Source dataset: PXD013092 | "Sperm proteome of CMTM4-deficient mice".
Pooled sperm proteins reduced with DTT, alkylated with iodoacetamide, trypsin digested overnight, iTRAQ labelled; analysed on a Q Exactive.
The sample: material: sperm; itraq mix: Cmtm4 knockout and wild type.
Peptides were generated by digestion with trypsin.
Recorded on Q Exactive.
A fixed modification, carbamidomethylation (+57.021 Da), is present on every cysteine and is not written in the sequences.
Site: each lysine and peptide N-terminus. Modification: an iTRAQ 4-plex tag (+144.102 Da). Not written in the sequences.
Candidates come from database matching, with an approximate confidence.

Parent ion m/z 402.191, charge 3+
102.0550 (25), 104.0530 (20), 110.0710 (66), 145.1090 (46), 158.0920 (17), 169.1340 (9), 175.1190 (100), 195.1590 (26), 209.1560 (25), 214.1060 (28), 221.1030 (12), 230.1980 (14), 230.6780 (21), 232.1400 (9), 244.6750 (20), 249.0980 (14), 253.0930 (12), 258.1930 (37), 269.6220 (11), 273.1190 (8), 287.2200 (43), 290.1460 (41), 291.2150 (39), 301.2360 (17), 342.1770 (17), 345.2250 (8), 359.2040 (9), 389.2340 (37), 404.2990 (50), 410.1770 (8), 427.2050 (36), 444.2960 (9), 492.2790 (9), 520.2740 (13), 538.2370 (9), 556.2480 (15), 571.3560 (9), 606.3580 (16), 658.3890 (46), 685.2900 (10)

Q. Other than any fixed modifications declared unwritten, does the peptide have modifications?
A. No.

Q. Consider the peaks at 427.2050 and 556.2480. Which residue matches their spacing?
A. The residue matching the gap of 129.0430 is glutamate (E), residue mass 129.0426.

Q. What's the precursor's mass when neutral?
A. 1203.551 Da, where the mass equals 3 times (m/z − 1.00728).

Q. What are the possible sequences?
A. IMMEEHDR [firm]

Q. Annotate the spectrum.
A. [(102.06, "immonium E"), (104.05, "immonium M"), (110.07, "immonium H"), (145.11, "tag ion"), (158.09, "y1-NH3"), (175.12, "y1"), (214.11, "y3++"), (230.20, "a1"), (253.09, "HD internal"), (258.19, "b1"), (269.62, "y4-H2O++"), (273.12, "y2-NH3"), (290.15, "y2"), (389.23, "b2"), (410.18, "y3-NH3"), (427.21, "y3"), (492.28, "a3"), (520.27, "b3"), (538.24, "y4-H2O"), (556.25, "y4"), (685.29, "y5")]

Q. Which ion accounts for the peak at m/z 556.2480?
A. What appears at m/z 556.2480 is y4, namely the last 4 residues (EHDR), charge 1+.

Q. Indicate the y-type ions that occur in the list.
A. y1, y2, y3, y4 and y5.